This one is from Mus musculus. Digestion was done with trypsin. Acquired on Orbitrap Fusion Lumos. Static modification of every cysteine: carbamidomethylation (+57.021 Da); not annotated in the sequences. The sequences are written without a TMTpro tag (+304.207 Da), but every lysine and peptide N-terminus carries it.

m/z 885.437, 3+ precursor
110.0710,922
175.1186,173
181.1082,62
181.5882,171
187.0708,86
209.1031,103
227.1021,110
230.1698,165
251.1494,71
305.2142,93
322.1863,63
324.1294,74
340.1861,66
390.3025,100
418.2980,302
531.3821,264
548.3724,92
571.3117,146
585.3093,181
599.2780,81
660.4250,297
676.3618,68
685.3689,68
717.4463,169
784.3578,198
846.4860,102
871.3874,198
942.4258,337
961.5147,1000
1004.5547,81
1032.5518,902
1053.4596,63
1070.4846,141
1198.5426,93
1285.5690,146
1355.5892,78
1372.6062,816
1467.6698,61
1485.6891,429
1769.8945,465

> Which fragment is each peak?
ion	m/z
b6	961.5147
immonium H	110.0710
b7	1032.5518
y13	1372.6062
y14	1485.6891
y9	942.4258
b1	418.2980
b3	660.4250
b2	531.3821
y7	784.3578
y8	871.3874
b8(2+)	585.3093
y1	175.1186
b4	717.4463
y12	1285.5690
y10	1070.4846
AH internal	209.1031
b5	846.4860
a1	390.3025
tag ion	305.2142
y11	1198.5426
EG internal	187.0708
y5	599.2780
a7	1004.5547
y13-NH3	1355.5892
DAH internal	324.1294
HL internal	251.1494
b10(2+)	685.3689
b10-H2O(2+)	676.3618
AHL internal	322.1863
y10-NH3	1053.4596
AH-CO internal	181.1082
y14-H2O	1467.6698

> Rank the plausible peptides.
LLEGEDAHLSSQQASGQSYSSR
Confidence: 99%

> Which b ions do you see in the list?
b1, b2, b3, b4, b5, b6, b7, b8 and b10.